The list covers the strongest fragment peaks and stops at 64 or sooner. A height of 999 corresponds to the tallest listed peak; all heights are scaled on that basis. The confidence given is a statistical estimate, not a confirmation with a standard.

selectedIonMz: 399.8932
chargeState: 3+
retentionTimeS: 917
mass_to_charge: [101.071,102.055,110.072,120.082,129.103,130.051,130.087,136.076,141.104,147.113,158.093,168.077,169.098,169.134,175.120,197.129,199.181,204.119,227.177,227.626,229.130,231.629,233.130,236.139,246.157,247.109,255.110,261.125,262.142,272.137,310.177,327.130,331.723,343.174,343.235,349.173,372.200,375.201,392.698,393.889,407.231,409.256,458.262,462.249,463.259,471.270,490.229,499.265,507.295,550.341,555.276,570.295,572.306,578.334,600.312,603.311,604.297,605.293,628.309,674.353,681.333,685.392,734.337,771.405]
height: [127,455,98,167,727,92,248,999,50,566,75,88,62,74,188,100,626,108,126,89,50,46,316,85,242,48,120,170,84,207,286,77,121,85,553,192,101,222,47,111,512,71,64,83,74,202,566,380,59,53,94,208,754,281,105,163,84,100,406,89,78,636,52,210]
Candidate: QGIKPALDEAR
Match confidence: firm
Modified residues: none
Monoisotopic mass: 1196.6513 Da
Precursor mass error: +5.4 ppm
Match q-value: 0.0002
Protein match: Mitochondrial distribution and morphology protein 35 (MDM35, O60200)
Precursor neutral mass: 1196.658 Da
Order not shown by the fragments: Q1-K4
Assignments:
y1	175.120
y2	246.157
y3	375.201
y4	490.229
y5	603.311
y6	674.353
y7	771.405
y2-NH3	229.130
b2-H2O	168.077
b4-H2O	409.256
b5-NH3	507.295
b6-NH3	578.334
a1	101.071
a2	158.093
precursor-H2O³⁺	393.889
immonium E	102.055
Probably mixed in: DRQVEYPYK (3+, m/z 399.87): y1 147.113, b2 272.137, y2 310.177, y3 407.231, b4 499.265, y4 570.295, b5 628.309

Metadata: Organism(s): Saccharomyces cerevisiae. Conditions of this sample: material: mitochondria; genotype: wild type; method: Orbitrap Exploris 480, DDA positive mode. Cleaved with trypsin. Fragmentation type: HCD.